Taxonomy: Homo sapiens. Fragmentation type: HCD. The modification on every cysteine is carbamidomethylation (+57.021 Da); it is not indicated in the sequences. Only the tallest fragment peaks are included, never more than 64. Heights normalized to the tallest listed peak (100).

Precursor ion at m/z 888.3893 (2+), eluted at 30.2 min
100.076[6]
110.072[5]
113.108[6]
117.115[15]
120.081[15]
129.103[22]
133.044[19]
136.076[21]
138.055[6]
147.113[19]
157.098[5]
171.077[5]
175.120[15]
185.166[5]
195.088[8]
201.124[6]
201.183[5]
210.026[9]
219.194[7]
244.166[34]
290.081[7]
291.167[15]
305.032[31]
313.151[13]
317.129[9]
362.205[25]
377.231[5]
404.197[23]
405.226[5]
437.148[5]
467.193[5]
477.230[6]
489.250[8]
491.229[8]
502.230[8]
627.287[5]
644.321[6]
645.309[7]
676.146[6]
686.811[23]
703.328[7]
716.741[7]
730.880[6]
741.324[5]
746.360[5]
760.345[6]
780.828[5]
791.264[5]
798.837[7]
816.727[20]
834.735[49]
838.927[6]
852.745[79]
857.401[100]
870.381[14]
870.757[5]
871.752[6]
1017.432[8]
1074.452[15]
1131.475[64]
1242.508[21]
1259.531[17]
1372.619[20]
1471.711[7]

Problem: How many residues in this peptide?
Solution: Length: 18 residues.

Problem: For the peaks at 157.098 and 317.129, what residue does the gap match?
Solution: The gap equals 160.031 and corresponds to cysteine (C) with carbamidomethylation, which has a residue mass of 160.031.

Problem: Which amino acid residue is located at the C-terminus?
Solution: That is lysine (K).

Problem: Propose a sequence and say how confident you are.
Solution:
* VGCSLQGGCPGPEDAGSK, probability 99%

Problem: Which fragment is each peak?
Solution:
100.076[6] n/a
110.072[5] n/a
113.108[6] n/a
117.115[15] n/a
120.081[15] n/a
129.103[22] a2
133.044[19] C(cam) immonium
136.076[21] n/a
138.055[6] n/a
147.113[19] y1
157.098[5] b2
171.077[5] n/a
175.120[15] n/a
185.166[5] n/a
195.088[8] n/a
201.124[6] SL internal
201.183[5] n/a
210.026[9] n/a
219.194[7] n/a
244.166[34] n/a
290.081[7] n/a
291.167[15] y3
305.032[31] n/a
313.151[13] n/a
317.129[9] b3
362.205[25] y4
377.231[5] n/a
404.197[23] n/a
405.226[5] n/a
437.148[5] n/a
467.193[5] n/a
477.230[6] y5
489.250[8] n/a
491.229[8] n/a
502.230[8] n/a
627.287[5] b6-H2O
644.321[6] n/a
645.309[7] b6
676.146[6] n/a
686.811[23] y14(2+)
703.328[7] y7
716.741[7] n/a
730.880[6] n/a
741.324[5] n/a
746.360[5] n/a
760.345[6] y8
780.828[5] n/a
791.264[5] n/a
798.837[7] n/a
816.727[20] n/a
834.735[49] n/a
838.927[6] n/a
852.745[79] n/a
857.401[100] y9
870.381[14] n/a
870.757[5] n/a
871.752[6] n/a
1017.432[8] y10
1074.452[15] y11
1131.475[64] y12
1242.508[21] y13-NH3
1259.531[17] y13
1372.619[20] y14
1471.711[7] n/a

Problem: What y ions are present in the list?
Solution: y1, y3, y4, y5, y7, y8, y9, y10, y11, y12, y13 and y14.

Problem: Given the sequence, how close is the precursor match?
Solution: Theoretical m/z = 888.3880, thus error = +1.5 ppm.

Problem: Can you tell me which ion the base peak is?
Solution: What appears at m/z 857.401 is y9, namely the last 9 residues (PGPEDAGSK), charge 1+.